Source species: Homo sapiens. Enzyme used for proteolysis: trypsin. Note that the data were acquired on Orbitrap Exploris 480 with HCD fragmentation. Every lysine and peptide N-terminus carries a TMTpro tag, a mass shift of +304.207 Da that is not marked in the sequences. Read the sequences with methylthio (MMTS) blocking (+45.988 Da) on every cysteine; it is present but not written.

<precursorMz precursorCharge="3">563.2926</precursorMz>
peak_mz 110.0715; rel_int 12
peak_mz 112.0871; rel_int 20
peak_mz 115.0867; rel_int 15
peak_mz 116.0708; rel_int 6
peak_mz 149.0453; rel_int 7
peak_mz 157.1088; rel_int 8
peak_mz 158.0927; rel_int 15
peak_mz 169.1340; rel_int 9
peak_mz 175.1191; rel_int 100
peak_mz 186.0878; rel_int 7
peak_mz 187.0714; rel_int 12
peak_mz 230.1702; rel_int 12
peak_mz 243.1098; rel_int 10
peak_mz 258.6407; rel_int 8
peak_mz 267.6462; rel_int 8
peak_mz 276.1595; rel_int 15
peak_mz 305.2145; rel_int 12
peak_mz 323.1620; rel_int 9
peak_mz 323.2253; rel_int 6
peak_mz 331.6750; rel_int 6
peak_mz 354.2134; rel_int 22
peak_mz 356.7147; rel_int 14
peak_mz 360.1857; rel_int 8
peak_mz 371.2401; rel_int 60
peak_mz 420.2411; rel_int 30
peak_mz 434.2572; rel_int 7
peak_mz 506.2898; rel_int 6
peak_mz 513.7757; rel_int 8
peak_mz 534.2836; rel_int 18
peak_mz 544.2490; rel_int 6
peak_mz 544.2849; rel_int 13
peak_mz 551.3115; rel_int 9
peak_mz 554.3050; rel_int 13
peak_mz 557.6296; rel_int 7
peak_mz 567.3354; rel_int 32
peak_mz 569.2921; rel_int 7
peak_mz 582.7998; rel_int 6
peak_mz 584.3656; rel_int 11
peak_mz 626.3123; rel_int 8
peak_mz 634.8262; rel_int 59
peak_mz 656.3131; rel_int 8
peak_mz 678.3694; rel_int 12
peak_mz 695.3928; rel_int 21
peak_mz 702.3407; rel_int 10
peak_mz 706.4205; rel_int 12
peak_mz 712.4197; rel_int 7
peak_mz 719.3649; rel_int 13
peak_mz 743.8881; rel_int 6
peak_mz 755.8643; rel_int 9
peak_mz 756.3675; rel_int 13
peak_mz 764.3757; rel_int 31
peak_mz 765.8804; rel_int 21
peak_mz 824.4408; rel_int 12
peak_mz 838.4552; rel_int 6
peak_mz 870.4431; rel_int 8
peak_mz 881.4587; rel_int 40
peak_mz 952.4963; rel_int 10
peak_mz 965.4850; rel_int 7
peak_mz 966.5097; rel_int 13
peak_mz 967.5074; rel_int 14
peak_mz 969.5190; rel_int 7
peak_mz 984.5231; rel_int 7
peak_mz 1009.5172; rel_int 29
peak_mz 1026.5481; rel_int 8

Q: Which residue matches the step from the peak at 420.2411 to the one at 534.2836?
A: With a residue mass of 114.0429, asparagine (N) matches the gap of 114.0425.

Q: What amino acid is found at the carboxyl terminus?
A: Residue: arginine (R).

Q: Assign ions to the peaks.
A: 175.1191 y1, 371.2401 y3, 584.3656 y5, 712.4197 y6, 356.7147 y6++, 969.5190 y9, 1026.5481 y10, 513.7757 y10++, 634.8262 y12++, 420.2411 b1, 534.2836 b2, 719.3649 b4, 157.1088 y1-H2O, 158.0927 y1-NH3, 354.2134 y3-NH3, 567.3354 y5-NH3, 695.3928 y6-NH3, 824.4408 y7-NH3, 881.4587 y8-NH3, 952.4963 y9-NH3, 1009.5172 y10-NH3, 569.2921 y11-NH3++, 626.3123 y12-NH3++, 702.3407 b4-NH3, 506.2898 a2, 186.0878 int. QG, 187.0714 int. GE, 243.1098 int. NQ, 112.0871 imm. R-NH3, 305.2145 intact tag

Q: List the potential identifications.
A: DNQGAGEQGRPVR (almost certain)

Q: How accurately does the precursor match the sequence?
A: We calculate m/z 563.2980, so the error is -9.6 ppm.